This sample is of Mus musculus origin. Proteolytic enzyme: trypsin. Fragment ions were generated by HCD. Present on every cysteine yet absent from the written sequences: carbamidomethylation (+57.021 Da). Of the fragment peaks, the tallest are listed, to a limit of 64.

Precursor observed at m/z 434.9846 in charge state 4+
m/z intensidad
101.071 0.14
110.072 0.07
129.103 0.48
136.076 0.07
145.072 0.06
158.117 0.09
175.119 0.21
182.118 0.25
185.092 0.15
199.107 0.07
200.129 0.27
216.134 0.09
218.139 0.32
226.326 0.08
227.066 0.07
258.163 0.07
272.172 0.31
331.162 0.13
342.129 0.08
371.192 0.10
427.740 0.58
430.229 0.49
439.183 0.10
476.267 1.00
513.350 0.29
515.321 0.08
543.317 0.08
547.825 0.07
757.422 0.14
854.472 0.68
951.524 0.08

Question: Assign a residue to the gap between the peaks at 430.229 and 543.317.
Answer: Between the peaks lies a gap of 113.088, matching leucine or isoleucine (L/I), for which the residue mass is 113.084.

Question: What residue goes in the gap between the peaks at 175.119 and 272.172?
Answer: The distance between the peaks is 97.053, which fits the residue mass of proline (P), 97.053.

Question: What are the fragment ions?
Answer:
175.119	y1
272.172	y2
513.350	y4
757.422	y6
854.472	y7
427.740	y7(2+)
951.524	y8
476.267	y8(2+)
216.134	b2
331.162	b3
430.229	b4
543.317	b5
199.107	b2-NH3
515.321	a5
342.129	int PED
439.183	int DPPE
101.071	imm. Q

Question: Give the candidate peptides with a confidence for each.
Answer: SKDVIQDPPEDLKPR [99%]